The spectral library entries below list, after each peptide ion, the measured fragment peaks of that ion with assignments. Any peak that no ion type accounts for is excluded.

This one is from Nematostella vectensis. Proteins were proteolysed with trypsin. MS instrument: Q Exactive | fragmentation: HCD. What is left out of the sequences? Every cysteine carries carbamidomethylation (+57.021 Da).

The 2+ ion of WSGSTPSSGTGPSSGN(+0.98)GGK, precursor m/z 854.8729
1291.579[0.125] = y15
1190.527[1.000] = y14
1172.521[0.145] = y14-H2O
1093.461[0.126] = y13
1006.444[0.157] = y12
930.383[0.140] = b10-H2O
919.418[0.298] = y11
862.384[0.083] = y10
761.343[0.421] = y9
718.311[0.072] = y17²⁺
704.320[0.139] = y8
595.768[0.394] = y14²⁺
520.231[0.151] = y6
501.209[0.151] = b5-H2O
433.205[0.077] = y5
376.181[0.173] = y4
313.130[0.336] = b3-H2O
274.118[0.124] = b2
261.156[0.361] = y3
204.135[0.064] = y2
159.092[0.662] = immonium W
147.113[0.119] = y1
130.087[0.091] = y1-NH3
129.102[0.334] = y1-H2O
How sure: near certain, 99%